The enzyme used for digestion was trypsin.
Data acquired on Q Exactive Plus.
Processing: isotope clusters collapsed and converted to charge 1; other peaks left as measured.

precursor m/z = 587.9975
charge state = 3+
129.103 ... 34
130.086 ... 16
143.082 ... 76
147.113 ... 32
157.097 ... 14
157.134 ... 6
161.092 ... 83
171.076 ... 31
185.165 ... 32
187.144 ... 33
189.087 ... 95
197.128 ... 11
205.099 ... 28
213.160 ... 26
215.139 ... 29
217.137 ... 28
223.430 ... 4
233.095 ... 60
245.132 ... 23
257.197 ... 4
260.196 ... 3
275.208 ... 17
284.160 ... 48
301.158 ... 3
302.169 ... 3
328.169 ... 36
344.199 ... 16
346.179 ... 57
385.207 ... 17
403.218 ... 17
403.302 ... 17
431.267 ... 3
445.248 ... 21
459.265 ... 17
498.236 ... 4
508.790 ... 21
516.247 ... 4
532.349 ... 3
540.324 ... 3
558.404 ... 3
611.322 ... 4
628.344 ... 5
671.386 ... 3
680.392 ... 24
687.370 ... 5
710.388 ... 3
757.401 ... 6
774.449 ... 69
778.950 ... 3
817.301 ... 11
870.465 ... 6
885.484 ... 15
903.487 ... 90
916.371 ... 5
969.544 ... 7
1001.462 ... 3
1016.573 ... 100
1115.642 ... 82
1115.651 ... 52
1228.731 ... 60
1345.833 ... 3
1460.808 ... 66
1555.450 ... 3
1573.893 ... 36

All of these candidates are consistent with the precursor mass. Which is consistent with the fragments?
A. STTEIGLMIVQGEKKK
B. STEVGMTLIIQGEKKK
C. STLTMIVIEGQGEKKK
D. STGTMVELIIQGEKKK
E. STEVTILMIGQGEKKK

C fits best.

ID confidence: very high, 99%
Annotation:
129.103 → y1-H2O
130.086 → y1-NH3
147.113 → y1
161.092 → a2
171.076 → b2-H2O
185.165 → internal IV-CO
187.144 → internal TL-CO
189.087 → b2
197.128 → internal TL-H2O
205.099 → internal TM-CO
213.160 → internal IV
215.139 → internal TL
217.137 → internal MI-CO
233.095 → internal TM
245.132 → internal MI
257.197 → y2-H2O
275.208 → y2
284.160 → b3-H2O
302.169 → b3
328.169 → internal LTM-H2O
344.199 → internal MIV
346.179 → internal LTM
385.207 → b4-H2O
403.218 → b4
403.302 → y3
445.248 → internal TMIV
459.265 → internal LTMI
508.790 → y9++
516.247 → b5-H2O
532.349 → y4
671.386 → y12-H2O++
680.392 → y12++
774.449 → y7
885.484 → y8-H2O
903.487 → y8
1016.573 → y9
1115.642 → y10
1228.731 → y11
1460.808 → y13
1573.893 → y14